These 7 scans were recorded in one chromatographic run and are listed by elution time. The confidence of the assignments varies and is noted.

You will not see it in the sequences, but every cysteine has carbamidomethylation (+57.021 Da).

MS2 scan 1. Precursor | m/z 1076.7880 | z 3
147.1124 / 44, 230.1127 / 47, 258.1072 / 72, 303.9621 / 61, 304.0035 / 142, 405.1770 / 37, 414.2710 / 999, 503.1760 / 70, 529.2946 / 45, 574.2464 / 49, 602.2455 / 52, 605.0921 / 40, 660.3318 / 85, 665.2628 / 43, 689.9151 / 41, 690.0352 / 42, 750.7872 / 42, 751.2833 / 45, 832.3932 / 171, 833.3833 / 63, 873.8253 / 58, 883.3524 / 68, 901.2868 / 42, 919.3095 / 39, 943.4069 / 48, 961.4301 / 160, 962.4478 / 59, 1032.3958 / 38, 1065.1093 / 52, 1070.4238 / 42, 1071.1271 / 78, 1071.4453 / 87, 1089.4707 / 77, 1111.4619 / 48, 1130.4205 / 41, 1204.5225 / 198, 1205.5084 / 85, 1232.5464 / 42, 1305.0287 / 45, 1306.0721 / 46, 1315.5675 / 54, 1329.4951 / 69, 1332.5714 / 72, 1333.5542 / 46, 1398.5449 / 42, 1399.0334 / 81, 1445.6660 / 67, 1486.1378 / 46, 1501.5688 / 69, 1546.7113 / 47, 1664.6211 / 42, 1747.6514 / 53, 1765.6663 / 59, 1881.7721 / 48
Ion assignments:
147.11 → y1
230.11 → a2
258.11 → b2
405.18 → b3
414.27 → y4
503.18 → b4-17
529.29 → y5
602.25 → b5-17
660.33 → y6
665.26 → b11-17(2+)
750.79 → b13-18(2+)
751.28 → b13-17(2+)
832.39 → y8
883.35 → b15-17(2+)
943.41 → y9-18
961.43 → y9
1089.47 → y10
1130.42 → b9-17
1204.52 → y11
1305.03 → y23(2+)
1315.57 → y12-17
1329.50 → b11-17
1332.57 → y12
1398.54 → b24-18(2+)
1399.03 → b24-17(2+)
1445.67 → y13
1501.57 → b13-17
1546.71 → y14
1664.62 → b14-17
1765.67 → b15-17
Best hit: QEFDVM[Oxidation]EDHAQGDYTLQDQEGDMDPGLK isolated at M+1, probability 98%
Elemental formula: C134H199N35O54S2 | Share of listed intensity explained: 69% | Protein: Microtubule-associated protein tau (MAPT, P29172) | Protein positions: 6-33

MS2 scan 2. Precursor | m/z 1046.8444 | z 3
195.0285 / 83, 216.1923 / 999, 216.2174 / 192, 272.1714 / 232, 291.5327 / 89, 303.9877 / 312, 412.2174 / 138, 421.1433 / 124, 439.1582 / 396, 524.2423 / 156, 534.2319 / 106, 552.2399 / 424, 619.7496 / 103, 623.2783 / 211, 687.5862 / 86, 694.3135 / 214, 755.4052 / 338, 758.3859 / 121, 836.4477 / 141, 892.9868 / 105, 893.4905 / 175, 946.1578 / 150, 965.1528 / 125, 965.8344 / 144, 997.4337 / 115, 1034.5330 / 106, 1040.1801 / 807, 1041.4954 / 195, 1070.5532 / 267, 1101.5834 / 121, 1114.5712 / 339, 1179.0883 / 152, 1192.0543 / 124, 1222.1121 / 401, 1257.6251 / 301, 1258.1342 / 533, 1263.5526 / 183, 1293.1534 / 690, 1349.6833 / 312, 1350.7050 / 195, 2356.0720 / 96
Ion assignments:
272.17 → y2
421.14 → b4-18
439.16 → b4
524.24 → a5
534.23 → b5-18
552.24 → b5
623.28 → b6
694.31 → b7
755.41 → y7
758.39 → y15(2+)
836.45 → y16(2+)
892.99 → y17(2+)
893.49 → y17(2+) isotope
997.43 → b10
1040.18 → parent-18(3+)
1070.55 → y20(2+)
1222.11 → y23(2+)
1257.63 → y24(2+)
1258.13 → y24(2+) isotope
1293.15 → y25(2+)
1349.68 → y26(2+)
Best hit: EN[Deamidated]GHIAASESPEELRPPGPSLPDVPGTEPR isolated at M+2, probability 90%
Elemental formula: C134H210N38O49 | Share of listed intensity explained: 61% | Protein: Reticulon (RTN1, E1BP30) | Protein positions: 130-159

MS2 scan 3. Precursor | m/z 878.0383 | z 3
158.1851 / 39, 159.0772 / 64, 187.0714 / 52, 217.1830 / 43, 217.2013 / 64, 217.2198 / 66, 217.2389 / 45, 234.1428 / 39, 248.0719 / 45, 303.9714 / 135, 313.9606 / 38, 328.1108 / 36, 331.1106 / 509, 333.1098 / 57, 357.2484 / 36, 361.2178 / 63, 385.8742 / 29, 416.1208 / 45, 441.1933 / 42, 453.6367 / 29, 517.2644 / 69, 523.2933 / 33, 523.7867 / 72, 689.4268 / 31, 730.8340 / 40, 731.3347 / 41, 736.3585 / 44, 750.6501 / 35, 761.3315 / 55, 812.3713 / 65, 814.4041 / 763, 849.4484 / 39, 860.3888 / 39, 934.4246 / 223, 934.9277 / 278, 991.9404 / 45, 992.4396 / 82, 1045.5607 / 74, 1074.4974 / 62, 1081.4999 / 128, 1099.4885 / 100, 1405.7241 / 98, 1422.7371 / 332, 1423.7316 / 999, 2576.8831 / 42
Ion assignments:
159.08 → a2
187.07 → b2
234.14 → y2
416.12 → b4-18
517.26 → y5
730.83 → y14(2+)
731.33 → y14(2+) isotope
812.37 → y15(2+)
934.42 → y17(2+)
934.93 → y17(2+) isotope
991.94 → y18(2+)
992.44 → y18(2+) isotope
1074.50 → y10
1099.49 → y20(2+)
Best hit: DASCSQDPFYSADLHFEGSPGESK isolated at M+1, probability 90%
Elemental formula: C112H159N29O43S | Share of listed intensity explained: 23% | Protein: Calmin (CLMN, A0A3Q1M7W6) | Protein positions: 488-511

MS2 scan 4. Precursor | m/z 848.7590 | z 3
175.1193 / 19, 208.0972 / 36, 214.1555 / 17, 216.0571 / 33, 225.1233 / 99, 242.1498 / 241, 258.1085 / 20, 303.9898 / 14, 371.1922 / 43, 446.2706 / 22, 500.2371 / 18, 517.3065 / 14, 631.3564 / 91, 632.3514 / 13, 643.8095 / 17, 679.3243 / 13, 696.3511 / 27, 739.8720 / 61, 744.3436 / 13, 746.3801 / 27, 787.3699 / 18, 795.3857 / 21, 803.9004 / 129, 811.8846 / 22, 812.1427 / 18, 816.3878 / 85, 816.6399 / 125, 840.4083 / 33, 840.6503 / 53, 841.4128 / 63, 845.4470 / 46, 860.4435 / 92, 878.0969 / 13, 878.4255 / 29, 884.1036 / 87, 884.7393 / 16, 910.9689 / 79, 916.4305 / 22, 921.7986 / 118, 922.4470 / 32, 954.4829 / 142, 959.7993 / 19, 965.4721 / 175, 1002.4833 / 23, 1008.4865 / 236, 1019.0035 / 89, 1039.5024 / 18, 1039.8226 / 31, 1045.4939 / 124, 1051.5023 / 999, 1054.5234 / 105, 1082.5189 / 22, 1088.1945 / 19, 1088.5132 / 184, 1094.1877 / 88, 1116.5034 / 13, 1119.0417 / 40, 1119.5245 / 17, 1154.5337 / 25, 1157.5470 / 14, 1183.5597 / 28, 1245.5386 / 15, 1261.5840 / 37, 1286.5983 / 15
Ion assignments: none
Best hit: unknown

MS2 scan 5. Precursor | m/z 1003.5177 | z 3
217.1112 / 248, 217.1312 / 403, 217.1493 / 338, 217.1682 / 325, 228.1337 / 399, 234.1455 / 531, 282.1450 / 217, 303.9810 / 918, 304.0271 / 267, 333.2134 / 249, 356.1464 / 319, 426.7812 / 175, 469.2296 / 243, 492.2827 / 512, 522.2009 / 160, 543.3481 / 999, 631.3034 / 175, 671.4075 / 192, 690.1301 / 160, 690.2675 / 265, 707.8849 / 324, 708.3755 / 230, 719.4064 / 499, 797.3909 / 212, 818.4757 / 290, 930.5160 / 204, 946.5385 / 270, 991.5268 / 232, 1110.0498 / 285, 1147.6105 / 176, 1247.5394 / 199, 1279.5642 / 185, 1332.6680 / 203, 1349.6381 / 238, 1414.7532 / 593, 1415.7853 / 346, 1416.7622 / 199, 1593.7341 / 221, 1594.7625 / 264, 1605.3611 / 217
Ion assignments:
228.13 → b2
234.15 → y2
282.15 → PPS internal
333.21 → y3
356.15 → PEE internal
469.23 → PEEI internal
492.28 → PPSPL internal
543.35 → y5
671.41 → y6
707.88 → y12(2+)
719.41 → b7
818.48 → y7
946.54 → y8
1414.75 → y12
Best hit: VQPPSPLPSSIDSNSSPEEIQFQPIVSK isolated at M+1, probability 90%
Elemental formula: C133H211N33O46 | Share of listed intensity explained: 45% | Protein: Ankyrin 2 (ANK2, A0AAA9T728) | Protein positions: 2737-2764

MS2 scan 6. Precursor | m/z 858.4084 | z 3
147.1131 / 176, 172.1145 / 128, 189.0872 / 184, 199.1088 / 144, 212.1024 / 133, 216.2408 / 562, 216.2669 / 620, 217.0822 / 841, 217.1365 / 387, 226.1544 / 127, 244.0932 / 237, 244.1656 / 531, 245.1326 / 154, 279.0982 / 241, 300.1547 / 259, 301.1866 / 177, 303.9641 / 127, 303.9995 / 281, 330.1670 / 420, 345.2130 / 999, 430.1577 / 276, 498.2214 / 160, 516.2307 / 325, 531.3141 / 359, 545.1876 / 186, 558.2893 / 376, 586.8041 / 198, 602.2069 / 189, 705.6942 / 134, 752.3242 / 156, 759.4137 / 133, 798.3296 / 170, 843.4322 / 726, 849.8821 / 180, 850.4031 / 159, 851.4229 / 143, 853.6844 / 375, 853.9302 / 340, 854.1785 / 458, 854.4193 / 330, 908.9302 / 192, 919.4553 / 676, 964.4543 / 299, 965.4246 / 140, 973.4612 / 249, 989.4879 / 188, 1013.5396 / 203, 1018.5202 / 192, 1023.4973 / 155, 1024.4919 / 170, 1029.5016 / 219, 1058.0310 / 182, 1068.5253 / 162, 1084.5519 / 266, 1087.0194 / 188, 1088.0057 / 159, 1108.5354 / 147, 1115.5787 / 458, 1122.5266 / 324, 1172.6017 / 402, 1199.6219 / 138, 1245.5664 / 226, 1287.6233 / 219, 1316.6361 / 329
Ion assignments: none
Best hit: unknown

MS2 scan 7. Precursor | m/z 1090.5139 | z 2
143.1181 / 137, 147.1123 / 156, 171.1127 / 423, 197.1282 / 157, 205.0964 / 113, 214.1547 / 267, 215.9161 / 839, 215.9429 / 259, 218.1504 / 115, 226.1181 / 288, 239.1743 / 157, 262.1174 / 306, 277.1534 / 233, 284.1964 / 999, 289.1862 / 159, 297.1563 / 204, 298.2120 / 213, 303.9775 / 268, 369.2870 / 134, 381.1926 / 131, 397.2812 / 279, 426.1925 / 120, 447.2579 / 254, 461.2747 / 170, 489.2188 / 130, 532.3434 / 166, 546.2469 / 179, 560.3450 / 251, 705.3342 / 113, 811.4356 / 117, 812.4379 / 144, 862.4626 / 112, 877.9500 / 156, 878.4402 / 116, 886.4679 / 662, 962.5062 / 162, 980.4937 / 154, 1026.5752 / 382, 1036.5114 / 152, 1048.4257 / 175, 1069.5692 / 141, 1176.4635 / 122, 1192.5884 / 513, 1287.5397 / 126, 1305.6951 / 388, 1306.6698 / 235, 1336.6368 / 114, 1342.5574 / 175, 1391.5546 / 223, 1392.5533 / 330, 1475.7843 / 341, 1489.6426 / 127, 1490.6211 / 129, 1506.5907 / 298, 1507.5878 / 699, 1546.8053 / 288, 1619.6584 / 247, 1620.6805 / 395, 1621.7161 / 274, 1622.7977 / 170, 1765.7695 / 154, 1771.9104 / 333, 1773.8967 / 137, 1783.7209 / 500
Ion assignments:
143.12 → a2
171.11 → b2
284.20 → b3
298.21 → ALL internal
369.29 → a4
397.28 → b4
461.27 → ALLY internal
489.22 → y3
546.25 → y4
560.35 → b5
1176.46 → y9
1391.55 → y11
1392.55 → y11 isotope
1506.59 → y12
1507.59 → y12 isotope
1619.66 → y13
Best hit: VALLYLDSQEEENEGHWF isolated at M+1, probability 90%
Elemental formula: C99H139N23O33 | Share of listed intensity explained: 30% | Protein: Synemin (SYNM, E1BIS6) | Protein positions: 1607-1624

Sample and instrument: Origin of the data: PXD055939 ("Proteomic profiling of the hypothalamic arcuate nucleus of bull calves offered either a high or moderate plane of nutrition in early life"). Organism: Bos taurus. Tissue homogenised with beads, protein extracted and digested with the PreOmics iST kit; peptides in 3% acetonitrile/0.1% formic acid analysed by label-free nanoLC-MS/MS on an M-Class UPLC coupled to a Q Exactive HF-X; MaxQuant/Andromeda search. Experimental condition: material: hypothalamic arcuate nucleus. Digested with trypsin. Fragmentation | HCD.